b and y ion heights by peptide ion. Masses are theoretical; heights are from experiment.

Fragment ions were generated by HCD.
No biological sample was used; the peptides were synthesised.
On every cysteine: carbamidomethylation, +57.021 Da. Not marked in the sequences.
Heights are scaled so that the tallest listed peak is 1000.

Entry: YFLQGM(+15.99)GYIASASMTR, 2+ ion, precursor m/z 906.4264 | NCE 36
1. x=175.119 y=230 y_1
2. x=276.167 y=89 y_2
3. x=311.139 y=1000 b_2
4. x=407.207 y=49 y_3
5. x=424.223 y=141 b_3
6. x=494.239 y=199 y_4
7. x=565.276 y=215 y_5
8. x=652.308 y=498 y_6
9. x=723.345 y=845 y_7
10. x=836.429 y=672 y_8
11. x=999.493 y=236 y_9
12. x=1056.514 y=782 y_10
13. x=1203.550 y=27 y_11
14. x=1260.571 y=221 y_12
15. x=1388.630 y=30 y_13

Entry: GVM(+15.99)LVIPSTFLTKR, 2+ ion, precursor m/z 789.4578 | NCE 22
1. x=175.119 y=22 y_1
2. x=304.133 y=176 b_3
3. x=417.217 y=232 b_4
4. x=516.285 y=551 b_5
5. x=629.369 y=439 b_6
6. x=637.895 y=49 y_11^2
7. x=711.413 y=248 y_12^2
8. x=949.547 y=1000 y_8
9. x=1062.631 y=571 y_9
10. x=1161.699 y=158 y_10
11. x=1274.783 y=84 y_11

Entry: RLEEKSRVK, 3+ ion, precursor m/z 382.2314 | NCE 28
1. x=147.113 y=449 y_1
2. x=270.192 y=270 b_2
3. x=309.208 y=212 y_5^2
4. x=373.730 y=284 y_6^2
5. x=399.235 y=741 b_3
6. x=438.251 y=135 y_7^2
7. x=450.257 y=184 b_7^2
8. x=489.314 y=1000 y_4
9. x=499.791 y=105 b_8^2
10. x=528.278 y=507 b_4

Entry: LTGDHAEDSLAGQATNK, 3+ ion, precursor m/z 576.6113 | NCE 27
1. x=147.113 y=26 y_1
2. x=215.139 y=70 b_2
3. x=261.156 y=86 y_2
4. x=281.153 y=41 y_5^2
5. x=309.664 y=35 y_6^2
6. x=345.182 y=149 y_7^2
7. x=362.203 y=105 y_3
8. x=362.667 y=14 b_7^2
9. x=401.725 y=49 y_8^2
10. x=420.180 y=34 b_8^2
11. x=433.241 y=252 y_4
12. x=463.696 y=143 b_9^2
13. x=520.238 y=86 b_10^2
14. x=524.246 y=22 b_5
15. x=555.757 y=49 b_11^2
16. x=561.299 y=98 y_5
17. x=567.275 y=26 y_11^2
18. x=584.267 y=25 b_12^2
19. x=595.283 y=30 b_6
20. x=618.321 y=974 y_6
21. x=648.297 y=29 b_13^2
22. x=671.323 y=39 y_13^2
23. x=689.358 y=1000 y_7
24. x=724.326 y=48 b_7
25. x=728.837 y=16 y_14^2
26. x=734.339 y=13 b_15^2
27. x=757.348 y=203 y_15^2
28. x=802.442 y=41 y_8
29. x=807.871 y=259 y_16^2
30. x=839.353 y=83 b_8
31. x=889.474 y=25 y_9
32. x=926.385 y=670 b_9
33. x=1004.501 y=23 y_10
34. x=1039.469 y=223 b_10
35. x=1110.506 y=70 b_11
36. x=1133.543 y=22 y_11
37. x=1167.528 y=29 b_12

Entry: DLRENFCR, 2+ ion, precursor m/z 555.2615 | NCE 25
1. x=175.119 y=31 y_1
2. x=229.118 y=11 b_2
3. x=335.150 y=4 y_2
4. x=385.219 y=9 b_3
5. x=388.190 y=3 b_6^2
6. x=441.206 y=21 y_6^2
7. x=482.218 y=8 y_3
8. x=497.748 y=1000 y_7^2
9. x=514.262 y=12 b_4
10. x=596.261 y=23 y_4
11. x=628.305 y=4 b_5
12. x=725.304 y=31 y_5
13. x=775.373 y=19 b_6
14. x=935.404 y=28 b_7